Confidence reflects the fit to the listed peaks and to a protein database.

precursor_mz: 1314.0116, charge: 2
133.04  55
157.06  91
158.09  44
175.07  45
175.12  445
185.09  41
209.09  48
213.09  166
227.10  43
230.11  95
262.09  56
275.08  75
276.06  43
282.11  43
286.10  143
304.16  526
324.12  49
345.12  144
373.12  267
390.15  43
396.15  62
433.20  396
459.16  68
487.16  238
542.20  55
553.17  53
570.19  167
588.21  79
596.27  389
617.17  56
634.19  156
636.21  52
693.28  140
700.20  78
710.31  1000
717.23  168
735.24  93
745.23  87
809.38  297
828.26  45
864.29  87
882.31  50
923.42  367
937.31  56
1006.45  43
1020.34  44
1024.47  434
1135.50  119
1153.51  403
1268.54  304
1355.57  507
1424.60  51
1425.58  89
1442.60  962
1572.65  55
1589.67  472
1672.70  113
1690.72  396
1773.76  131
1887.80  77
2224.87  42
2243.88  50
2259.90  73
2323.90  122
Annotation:
710.31,y5
1442.60,y12
304.16,y2
1355.57,y11
1589.67,y13
175.12,y1
1024.47,y8
1153.51,y9
433.20,y3
1690.72,y14
596.27,y4
923.42,y7
1268.54,y10
809.38,y6
373.12,internal PDC(+57.02)
487.16,internal PDC(+57.02)N
213.09,internal PD
634.19,internal PDC(+57.02)NM(+15.99)
286.10,b3-18
693.28,y5-17
1773.76,y15-64
1135.50,y9-18
1672.70,y14-18
735.24,internal PDC(+57.02)NM(+15.99)T
157.06,b2-18
1425.58,y12-17
1887.80,y16-64
275.08,internal C(+57.02)N
2259.90,y19-64
262.09,internal NM(+15.99)
937.31,b8
1572.65,y13-17
133.04,imm C(cam)
1424.60,y12-18
209.09,internal EP-18
175.07,b2
158.09,y1-17
1020.34,b9-18
227.10,internal EP
276.06,internal DC(+57.02)
185.09,internal PD-28
Sequence: SSEPDC(+57.02)NM(+15.99)TFSSDETNVNYEER (0.99)
Modifications: carbamidomethylation on C6 and oxidation on M8
Calculated mass: 2626.0072 Da
Explained intensity: 84%
Protein match: RNA helicase (LOC118279627, A0A9R0ES22)
Taxon: Spodoptera frugiperda
Neutral mass: 2626.009 Da
Stretches of unproven order: E3-M8

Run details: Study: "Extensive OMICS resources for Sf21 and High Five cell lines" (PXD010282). Organisms in this study: Spodoptera frugiperda and Trichoplusia ni. Sample conditions: strain: Sf21; material: cells; extract: tryptic peptides, high pH reversed-phase prefractionated; method: MaxQuant Andromeda peak list, HCD FTMS. Proteins were subjected to digestion with trypsin. Fragment m/z values are singly charged equivalents where a charge could be assigned, and as recorded otherwise.